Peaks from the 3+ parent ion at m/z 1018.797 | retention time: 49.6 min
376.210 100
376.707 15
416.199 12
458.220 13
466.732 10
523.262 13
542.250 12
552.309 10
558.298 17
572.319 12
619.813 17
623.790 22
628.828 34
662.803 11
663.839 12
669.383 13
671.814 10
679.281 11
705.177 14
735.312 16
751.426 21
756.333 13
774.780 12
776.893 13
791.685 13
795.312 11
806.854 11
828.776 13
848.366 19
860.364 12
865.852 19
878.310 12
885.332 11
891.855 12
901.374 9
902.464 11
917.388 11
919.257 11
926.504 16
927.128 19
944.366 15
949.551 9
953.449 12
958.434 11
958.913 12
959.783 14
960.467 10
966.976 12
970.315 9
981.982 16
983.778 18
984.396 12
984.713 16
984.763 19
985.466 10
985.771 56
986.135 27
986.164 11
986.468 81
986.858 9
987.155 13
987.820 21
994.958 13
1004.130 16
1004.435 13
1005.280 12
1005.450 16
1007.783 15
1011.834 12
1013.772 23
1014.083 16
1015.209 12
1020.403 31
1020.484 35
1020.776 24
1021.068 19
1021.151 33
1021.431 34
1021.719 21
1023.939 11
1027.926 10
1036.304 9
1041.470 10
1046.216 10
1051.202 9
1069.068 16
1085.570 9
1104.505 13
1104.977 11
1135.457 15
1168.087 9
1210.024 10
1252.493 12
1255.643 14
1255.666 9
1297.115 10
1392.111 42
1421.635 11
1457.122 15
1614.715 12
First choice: GREDVSNFDDEFTSEAPILT[Phospho]PPREPR
Confidence in the match: 0.55
What each peak is: y6 751.426, y6 2+ 376.210, y8 2+ 523.262, y10 1255.666, y11 2+ 663.839, y16 2+ 960.467, b10 1135.457, b18 2+ 1005.450, b24 2+ 1392.111, y10-NH3 2+ 619.813, b16-NH3 2+ 891.855, precursor-H3PO4 3+ 986.135, precursor-H3PO4 3+ 13C 986.468

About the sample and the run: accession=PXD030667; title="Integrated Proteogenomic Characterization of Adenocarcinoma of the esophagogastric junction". Organism(s): Homo sapiens. Proteolysis: trypsin. Analysis was carried out on autoflex.